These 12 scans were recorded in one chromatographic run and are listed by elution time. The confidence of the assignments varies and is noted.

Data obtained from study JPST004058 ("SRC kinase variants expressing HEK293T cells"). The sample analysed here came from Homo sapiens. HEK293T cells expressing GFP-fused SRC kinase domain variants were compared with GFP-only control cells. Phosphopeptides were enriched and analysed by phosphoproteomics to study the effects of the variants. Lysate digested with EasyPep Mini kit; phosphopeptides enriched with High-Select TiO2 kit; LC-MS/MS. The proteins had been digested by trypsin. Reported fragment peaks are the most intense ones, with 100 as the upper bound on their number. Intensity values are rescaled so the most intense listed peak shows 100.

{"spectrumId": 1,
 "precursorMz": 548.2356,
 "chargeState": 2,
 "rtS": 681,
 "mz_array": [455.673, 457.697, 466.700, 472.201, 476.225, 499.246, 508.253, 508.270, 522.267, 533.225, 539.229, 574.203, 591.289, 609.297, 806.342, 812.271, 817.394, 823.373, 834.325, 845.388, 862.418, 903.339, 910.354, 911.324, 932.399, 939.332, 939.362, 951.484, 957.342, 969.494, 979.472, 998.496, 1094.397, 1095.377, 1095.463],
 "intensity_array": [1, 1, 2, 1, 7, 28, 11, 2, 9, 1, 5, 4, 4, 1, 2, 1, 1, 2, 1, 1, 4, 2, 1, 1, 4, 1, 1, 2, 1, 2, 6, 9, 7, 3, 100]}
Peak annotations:
- y4, 522.267
- y5, 609.297
- y7, 932.399
- y7^2, 466.700
- b4, 574.203
- b6, 834.325
- y5-18, 591.289
- y7-18^2, 457.697
- b4-98, 476.225
- b7-98, 823.373
- b7-18, 903.339
- parent-98^2, 499.246
- parent-18^2, 539.229
- parent, 1095.463
Best candidate: YS(ph)RSPYSR (confidence 60%); or YSRS(ph)PYSR (confidence 40%)

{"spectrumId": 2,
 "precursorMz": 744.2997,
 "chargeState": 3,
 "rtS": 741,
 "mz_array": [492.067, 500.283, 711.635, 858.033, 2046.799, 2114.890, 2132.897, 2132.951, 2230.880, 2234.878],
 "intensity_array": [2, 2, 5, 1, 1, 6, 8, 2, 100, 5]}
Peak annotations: -
Best candidate: none found

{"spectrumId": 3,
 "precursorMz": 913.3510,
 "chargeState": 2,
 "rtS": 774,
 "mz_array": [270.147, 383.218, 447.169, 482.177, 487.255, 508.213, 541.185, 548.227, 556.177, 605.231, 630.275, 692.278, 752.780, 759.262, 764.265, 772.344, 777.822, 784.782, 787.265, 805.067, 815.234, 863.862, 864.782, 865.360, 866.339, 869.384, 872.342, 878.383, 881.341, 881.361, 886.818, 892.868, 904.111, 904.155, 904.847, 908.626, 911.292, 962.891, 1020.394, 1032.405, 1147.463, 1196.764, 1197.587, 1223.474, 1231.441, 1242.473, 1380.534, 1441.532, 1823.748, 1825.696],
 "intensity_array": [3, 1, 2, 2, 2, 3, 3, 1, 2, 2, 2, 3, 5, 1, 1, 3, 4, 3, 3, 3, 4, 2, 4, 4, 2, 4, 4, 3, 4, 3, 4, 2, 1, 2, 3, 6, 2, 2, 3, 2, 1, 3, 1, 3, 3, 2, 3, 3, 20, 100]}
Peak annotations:
- y3, 447.169
- y5, 605.231
- y6, 692.278
- y14^2, 784.782
- b7, 630.275
- b10, 1020.394
- y14-64^2, 752.780
- parent-17^2, 904.847
- parent, 1825.696
Best candidate: TGVAGEDM(ox)QDNSGTY(ph)GK (confidence 80%); or TGVAGEDM(ox)QDNSGT(ph)YGK (confidence 5%)

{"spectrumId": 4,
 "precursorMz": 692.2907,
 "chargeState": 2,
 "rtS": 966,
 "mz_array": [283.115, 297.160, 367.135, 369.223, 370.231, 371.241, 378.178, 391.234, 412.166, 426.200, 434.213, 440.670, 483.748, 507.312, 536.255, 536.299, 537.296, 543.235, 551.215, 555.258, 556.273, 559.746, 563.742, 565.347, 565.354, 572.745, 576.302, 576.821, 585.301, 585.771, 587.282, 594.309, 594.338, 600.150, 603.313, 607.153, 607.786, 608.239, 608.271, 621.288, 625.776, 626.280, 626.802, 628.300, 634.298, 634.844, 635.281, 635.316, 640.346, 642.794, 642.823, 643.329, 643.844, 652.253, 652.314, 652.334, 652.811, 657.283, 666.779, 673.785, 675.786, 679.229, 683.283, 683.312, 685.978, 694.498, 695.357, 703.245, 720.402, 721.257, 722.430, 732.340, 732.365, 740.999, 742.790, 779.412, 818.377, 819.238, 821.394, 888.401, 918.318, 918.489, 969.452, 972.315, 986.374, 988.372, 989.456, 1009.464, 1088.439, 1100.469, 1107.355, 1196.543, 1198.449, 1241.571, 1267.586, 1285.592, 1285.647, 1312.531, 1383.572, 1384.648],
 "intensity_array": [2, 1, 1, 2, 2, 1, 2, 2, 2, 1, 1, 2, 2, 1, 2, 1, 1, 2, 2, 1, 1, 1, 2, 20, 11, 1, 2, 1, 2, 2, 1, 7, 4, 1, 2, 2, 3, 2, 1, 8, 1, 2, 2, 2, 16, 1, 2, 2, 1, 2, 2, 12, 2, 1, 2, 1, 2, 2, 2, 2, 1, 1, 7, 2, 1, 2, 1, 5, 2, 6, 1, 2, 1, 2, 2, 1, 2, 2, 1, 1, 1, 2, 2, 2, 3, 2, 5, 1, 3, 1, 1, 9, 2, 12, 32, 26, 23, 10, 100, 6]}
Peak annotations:
- y3, 371.241
- y5, 565.347
- y6, 732.340
- y8, 986.374
- y10^2, 608.239
- y11, 1312.531
- b3, 297.160
- b7, 819.238
- y8-98, 888.401
- y9-98, 989.456
- y10-17, 1198.449
- y11-98^2, 607.786
- b7-98, 721.257
- parent-18^2, 683.283
- parent, 1383.572
Best candidate: APQTS(ph)SS(ph)PPPVR (confidence 65%); or APQTSS(ph)S(ph)PPPVR (confidence 20%); or none of these (confidence 15%)

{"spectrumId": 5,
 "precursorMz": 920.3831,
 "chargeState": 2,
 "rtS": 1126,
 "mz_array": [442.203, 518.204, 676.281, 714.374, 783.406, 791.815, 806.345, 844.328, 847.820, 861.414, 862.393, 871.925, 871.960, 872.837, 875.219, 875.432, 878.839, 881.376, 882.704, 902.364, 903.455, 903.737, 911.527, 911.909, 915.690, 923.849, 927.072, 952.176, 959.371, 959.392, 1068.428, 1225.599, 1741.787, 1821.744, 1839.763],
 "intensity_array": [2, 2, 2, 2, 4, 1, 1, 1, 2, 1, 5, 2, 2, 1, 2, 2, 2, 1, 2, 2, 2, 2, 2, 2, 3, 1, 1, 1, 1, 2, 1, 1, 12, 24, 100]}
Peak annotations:
- y3, 518.204
- y5, 676.281
- y8, 959.392
- y13^2, 806.345
- b6, 714.374
- b7, 881.376
- y7-18, 844.328
- b7-98, 783.406
- parent, 1839.763
Best candidate: EVESRLS(ph)PGESAY(ph)QK (confidence 70%); or EVESRLS(ph)PGES(ph)AYQK (confidence 15%); or none of these (confidence 15%)

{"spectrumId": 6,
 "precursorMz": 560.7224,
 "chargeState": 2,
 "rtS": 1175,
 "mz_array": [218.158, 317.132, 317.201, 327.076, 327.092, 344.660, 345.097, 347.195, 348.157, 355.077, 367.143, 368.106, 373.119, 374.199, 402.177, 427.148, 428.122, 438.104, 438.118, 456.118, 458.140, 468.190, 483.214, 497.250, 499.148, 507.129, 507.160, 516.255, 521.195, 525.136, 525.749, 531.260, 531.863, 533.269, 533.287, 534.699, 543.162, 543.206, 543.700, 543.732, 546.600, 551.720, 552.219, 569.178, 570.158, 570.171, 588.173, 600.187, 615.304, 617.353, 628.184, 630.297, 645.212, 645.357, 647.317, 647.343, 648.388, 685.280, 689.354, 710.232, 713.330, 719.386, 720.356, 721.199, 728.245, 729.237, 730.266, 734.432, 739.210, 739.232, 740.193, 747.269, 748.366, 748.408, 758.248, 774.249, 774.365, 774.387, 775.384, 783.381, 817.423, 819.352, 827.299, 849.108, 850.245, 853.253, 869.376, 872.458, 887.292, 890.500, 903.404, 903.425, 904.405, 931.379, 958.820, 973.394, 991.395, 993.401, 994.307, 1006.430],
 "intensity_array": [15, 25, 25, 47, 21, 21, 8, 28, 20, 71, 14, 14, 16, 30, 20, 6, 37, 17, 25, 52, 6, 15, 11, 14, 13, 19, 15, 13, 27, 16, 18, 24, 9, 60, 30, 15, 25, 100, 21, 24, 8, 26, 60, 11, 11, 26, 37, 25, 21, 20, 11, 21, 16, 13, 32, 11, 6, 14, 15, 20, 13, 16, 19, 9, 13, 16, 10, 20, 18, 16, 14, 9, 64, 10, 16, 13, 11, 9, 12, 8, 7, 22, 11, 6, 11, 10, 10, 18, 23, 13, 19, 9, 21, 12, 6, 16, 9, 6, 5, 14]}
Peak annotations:
- y3, 347.195
- y4, 533.269
- y5, 647.317
- y6, 748.366
- y7, 991.395
- b4, 588.173
- b5, 774.249
- y4-17, 516.255
- y5-17, 630.297
- y7-18, 973.394
- b3-18, 456.118
- b4-18, 570.158
- parent-18^2, 551.720
Best candidate: EY(ph)TNWEAK (confidence 99%)

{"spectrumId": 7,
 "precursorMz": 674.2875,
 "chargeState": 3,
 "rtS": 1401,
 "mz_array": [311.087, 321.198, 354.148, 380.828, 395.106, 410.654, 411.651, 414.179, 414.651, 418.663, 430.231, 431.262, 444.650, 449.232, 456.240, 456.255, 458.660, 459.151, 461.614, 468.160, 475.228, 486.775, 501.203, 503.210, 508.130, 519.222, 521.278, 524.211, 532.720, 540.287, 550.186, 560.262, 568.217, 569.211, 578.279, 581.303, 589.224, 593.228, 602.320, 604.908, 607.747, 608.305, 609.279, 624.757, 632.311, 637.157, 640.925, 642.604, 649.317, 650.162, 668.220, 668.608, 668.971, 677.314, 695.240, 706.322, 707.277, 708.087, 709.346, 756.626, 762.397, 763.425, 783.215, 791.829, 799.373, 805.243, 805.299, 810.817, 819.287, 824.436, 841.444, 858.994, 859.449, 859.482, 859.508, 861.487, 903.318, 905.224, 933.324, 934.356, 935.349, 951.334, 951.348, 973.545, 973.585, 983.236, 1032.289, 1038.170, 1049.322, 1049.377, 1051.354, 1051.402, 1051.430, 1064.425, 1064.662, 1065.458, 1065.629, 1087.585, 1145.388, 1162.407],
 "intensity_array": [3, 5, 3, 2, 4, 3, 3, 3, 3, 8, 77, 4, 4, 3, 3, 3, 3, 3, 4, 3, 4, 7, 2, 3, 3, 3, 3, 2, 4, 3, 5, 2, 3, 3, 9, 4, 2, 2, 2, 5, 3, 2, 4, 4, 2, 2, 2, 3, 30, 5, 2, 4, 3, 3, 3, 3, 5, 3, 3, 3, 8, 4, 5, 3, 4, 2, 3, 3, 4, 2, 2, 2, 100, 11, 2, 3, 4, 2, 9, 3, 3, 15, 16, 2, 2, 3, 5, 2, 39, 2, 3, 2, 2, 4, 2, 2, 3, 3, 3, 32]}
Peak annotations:
- y4, 449.232
- y5, 578.279
- y6, 649.317
- y7, 762.397
- y8, 859.449
- y8^2, 430.231
- y9^2, 486.775
- b4, 524.211
- b6, 805.243
- b8, 1049.322
- b9, 1162.407
- y5-18, 560.262
- y8-18, 841.444
- b5-98, 593.228
- b6-98, 707.277
- b7-98^2, 418.663
- b8-98, 951.348
- b8-17, 1032.289
- b9-98, 1064.425
- b9-17, 1145.388
- b9-98^2, 532.720
- parent-17^3, 668.608
Best candidate: HEEQS(ph)NEDIPIAEQSSK (confidence 99%)

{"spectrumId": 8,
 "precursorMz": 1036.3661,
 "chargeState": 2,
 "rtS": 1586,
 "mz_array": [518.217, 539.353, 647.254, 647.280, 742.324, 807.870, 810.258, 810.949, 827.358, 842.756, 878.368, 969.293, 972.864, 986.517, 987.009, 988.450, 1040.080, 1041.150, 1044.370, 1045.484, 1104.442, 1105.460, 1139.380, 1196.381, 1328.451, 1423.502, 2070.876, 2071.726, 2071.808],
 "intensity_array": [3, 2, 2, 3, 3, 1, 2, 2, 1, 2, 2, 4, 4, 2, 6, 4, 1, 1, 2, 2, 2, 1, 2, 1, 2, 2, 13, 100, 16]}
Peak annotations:
- y4, 647.254
- y10, 1423.502
- b7, 969.293
- parent, 2071.726
Best candidate: GHMC(cam)YC(cam)C(cam)PEMVEY(ph)QK (confidence 60%); or none of these (confidence 40%)

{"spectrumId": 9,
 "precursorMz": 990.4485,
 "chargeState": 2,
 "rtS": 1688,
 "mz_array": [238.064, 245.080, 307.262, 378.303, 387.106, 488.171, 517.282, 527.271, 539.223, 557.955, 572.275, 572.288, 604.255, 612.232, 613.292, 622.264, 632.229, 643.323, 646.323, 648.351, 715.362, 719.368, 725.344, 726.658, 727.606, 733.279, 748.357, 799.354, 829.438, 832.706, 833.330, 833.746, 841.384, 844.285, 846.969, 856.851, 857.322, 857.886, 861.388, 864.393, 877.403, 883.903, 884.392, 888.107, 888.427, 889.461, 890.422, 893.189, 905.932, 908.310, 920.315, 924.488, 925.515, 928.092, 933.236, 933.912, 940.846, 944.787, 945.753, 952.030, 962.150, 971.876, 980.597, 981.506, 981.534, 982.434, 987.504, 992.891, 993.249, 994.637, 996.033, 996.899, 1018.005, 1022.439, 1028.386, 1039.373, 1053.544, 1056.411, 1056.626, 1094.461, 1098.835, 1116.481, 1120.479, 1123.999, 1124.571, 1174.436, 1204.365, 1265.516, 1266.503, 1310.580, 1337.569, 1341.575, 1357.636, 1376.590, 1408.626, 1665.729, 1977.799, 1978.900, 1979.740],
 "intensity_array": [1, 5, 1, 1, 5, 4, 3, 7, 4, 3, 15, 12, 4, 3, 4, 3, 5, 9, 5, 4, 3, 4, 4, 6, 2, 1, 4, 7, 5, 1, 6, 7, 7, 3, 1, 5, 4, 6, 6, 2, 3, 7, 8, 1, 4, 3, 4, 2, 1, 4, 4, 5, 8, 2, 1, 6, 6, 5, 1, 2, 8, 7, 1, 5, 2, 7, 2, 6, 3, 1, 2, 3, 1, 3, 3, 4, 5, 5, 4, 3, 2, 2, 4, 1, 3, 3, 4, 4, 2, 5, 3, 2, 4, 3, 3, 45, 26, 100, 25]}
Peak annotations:
- y6, 572.275
- y7, 643.323
- y10, 924.488
- y11, 1053.544
- y11^2, 527.271
- y12, 1124.571
- y16, 1665.729
- y17^2, 883.903
- b6, 613.292
- b9, 1056.411
- b12, 1337.569
- b13, 1408.626
- b9-17, 1039.373
Best candidate: NVTPNSY(ph)AEPLAAPGGGER (confidence 90%)

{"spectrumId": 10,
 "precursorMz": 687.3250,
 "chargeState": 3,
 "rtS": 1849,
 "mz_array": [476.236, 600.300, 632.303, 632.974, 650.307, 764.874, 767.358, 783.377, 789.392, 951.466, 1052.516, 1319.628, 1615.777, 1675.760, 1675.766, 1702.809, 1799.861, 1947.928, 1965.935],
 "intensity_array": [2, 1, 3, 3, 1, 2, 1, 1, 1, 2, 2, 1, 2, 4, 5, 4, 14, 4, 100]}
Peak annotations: -
Best candidate: KSPVGKS(ph)PPSTGSTYGSSQK (confidence 15%); or KSPVGKSPPSTGSTY(ph)GSSQK (confidence 10%); or KS(ph)PVGKSPPSTGSTYGSSQK (confidence 10%); or KSPVGKSPPSTGSTYGS(ph)SQK (confidence 5%); or none of these (confidence 60%)

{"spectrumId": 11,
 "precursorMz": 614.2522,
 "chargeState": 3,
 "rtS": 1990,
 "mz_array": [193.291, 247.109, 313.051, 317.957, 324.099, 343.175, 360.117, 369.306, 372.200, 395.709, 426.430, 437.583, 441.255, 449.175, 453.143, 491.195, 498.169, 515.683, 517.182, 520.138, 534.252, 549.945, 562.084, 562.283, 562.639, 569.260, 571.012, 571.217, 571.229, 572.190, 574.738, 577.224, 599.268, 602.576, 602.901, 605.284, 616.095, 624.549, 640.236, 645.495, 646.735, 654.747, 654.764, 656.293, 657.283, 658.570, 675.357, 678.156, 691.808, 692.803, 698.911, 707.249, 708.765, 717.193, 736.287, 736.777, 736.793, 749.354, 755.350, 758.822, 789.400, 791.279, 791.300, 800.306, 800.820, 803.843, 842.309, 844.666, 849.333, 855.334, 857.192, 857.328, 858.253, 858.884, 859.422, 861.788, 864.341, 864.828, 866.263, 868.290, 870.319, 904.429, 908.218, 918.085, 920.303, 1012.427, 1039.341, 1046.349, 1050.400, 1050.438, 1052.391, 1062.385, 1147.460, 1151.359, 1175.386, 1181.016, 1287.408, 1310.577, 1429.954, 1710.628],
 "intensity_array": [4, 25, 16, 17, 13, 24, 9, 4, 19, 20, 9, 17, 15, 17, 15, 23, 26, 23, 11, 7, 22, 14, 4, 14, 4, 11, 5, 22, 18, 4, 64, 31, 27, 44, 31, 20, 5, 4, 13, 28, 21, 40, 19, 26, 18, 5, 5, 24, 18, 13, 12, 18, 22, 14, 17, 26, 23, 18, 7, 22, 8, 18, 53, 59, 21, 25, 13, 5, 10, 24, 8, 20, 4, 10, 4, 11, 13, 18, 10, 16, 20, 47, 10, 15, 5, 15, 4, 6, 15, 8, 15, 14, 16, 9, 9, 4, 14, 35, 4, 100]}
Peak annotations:
- y4, 562.283
- y5, 675.357
- y6, 789.400
- y7, 904.429
- y8, 1147.460
- y11^2, 800.306
- y12^2, 864.341
- b4, 534.252
- b10^2, 708.765
- y11-18^2, 791.300
- y12-17, 1710.628
- y12-18^2, 855.334
- b6-17, 920.303
- internal EYC(cam), 453.143
Best candidate: IQEYC(cam)Y(ph)DNIHFMK (confidence 85%); or IQEY(ph)C(cam)YDNIHFMK (confidence 15%)

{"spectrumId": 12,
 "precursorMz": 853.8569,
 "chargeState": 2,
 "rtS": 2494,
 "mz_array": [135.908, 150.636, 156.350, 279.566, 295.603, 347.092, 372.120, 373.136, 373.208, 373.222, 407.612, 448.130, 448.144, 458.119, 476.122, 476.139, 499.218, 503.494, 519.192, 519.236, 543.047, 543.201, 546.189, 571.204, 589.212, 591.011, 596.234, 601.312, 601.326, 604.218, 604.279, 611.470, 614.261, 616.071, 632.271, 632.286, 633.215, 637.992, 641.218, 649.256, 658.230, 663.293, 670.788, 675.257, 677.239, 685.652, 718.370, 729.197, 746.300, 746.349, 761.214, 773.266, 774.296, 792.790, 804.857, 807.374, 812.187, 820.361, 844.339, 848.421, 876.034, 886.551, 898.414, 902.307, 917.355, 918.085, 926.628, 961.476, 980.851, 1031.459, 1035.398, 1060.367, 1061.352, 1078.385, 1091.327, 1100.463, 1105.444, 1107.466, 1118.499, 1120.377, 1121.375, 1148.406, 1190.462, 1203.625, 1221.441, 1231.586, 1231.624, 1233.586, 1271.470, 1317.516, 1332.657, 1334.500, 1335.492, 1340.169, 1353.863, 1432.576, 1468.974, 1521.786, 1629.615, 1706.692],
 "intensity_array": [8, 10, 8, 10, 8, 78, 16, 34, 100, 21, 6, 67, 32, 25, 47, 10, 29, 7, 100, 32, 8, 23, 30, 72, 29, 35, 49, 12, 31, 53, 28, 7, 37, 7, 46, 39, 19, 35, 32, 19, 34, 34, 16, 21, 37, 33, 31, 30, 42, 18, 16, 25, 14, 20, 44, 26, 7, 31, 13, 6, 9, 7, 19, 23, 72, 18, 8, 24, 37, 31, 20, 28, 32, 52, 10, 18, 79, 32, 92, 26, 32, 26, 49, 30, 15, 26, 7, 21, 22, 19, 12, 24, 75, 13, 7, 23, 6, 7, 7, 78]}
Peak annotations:
- y3, 373.208
- y5, 601.312
- y8, 1031.459
- y9, 1118.499
- y10, 1231.586
- y11, 1332.657
- b3, 476.122
- b4, 589.212
- b9, 1221.441
- b10, 1334.500
- y7-18, 898.414
- b3-18, 458.119
- b4-18, 571.204
- b5-18, 658.230
- b6-18, 773.266
- b7-18, 902.307
- a3, 448.130
- parent-98^2, 804.857
- parent, 1706.692
Best candidate: Y(ph)MTISDEWDIPEK (confidence 99%)